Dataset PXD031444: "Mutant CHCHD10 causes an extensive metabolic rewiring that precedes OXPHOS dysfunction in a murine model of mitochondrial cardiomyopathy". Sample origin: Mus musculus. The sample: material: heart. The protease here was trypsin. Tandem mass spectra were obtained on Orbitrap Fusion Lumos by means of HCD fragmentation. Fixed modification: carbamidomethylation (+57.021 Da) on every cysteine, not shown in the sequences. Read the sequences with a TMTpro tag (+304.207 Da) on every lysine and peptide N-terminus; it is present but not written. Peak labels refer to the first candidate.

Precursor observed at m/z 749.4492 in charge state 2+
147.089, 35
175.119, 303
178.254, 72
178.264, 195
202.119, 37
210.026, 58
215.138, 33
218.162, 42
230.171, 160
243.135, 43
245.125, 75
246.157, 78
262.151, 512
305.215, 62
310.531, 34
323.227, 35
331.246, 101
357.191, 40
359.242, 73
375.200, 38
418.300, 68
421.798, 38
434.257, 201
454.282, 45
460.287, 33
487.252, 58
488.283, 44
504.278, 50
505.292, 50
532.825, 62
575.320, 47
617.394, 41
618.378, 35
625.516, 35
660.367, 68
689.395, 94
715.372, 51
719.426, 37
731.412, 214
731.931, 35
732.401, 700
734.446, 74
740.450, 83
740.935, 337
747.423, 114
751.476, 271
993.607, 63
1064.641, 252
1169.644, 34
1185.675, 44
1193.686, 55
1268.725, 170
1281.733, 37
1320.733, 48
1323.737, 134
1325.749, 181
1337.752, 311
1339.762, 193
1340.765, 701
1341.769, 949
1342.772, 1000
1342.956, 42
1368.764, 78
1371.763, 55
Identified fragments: 175.119 is y1 +R, 751.476 is y4 +GSK, 993.607 is y6 +IE, 1064.641 is y7 +A, 532.825 is y7(2+), 434.257 is b1 +E, 505.292 is b2 +A, 618.378 is b3 +I, 747.423 is b4 +E, 734.446 is y4-NH3, 719.426 is a4, 740.450 is parent-H2O(2+), 740.935 is parent-NH3(2+), 305.215 is tag ion
Best match: EAIEGSKR
Match probability: 95%
Theoretical neutral mass: 1496.8808 Da; Explained intensity: 21%; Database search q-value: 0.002; Species: Mus musculus; Neutral mass: 1496.884 Da; Order taken from the database: G5-K7